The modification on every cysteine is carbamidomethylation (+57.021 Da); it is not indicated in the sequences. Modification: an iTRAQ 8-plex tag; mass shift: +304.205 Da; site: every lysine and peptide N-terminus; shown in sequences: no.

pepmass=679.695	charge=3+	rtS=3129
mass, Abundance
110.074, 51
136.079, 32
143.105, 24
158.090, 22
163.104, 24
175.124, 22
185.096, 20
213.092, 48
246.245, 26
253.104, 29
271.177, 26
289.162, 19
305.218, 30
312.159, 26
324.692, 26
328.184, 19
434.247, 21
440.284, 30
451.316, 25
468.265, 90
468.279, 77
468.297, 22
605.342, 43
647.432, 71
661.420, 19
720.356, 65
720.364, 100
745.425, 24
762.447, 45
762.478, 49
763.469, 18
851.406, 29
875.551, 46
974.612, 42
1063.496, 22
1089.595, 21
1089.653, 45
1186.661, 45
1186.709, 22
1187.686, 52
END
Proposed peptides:
* YHDMPDVIDFLVLR: very high, 99%
Modified residues: only the fixed ones; Molecular formula: C87[13C]7H145N22[15N]O25S; Bond coverage: 9 of 13; Neutral mass: 2036.063 Da
Marked peaks: 110.074 imm. H | 136.079 imm. Y | 158.090 y1-NH3+ | 271.177 y2-NH3+ | 312.159 internal-PDV | 440.284 a1+ | 468.279 b1+ | 605.342 b2+ | 647.432 y5+ | 720.364 b3+ | 745.425 y6-NH3+ | 762.447 y6+ | 851.406 b4+ | 875.551 y7+ | 974.612 y8+ | 1063.496 b6+ | 1089.653 y9+ | 1186.661 y10+

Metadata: The origin of the sample is Felis catus. Sample conditions: time: 7 days post-infection. Digest: trypsin. Instrument for these spectra: TripleTOF 5600.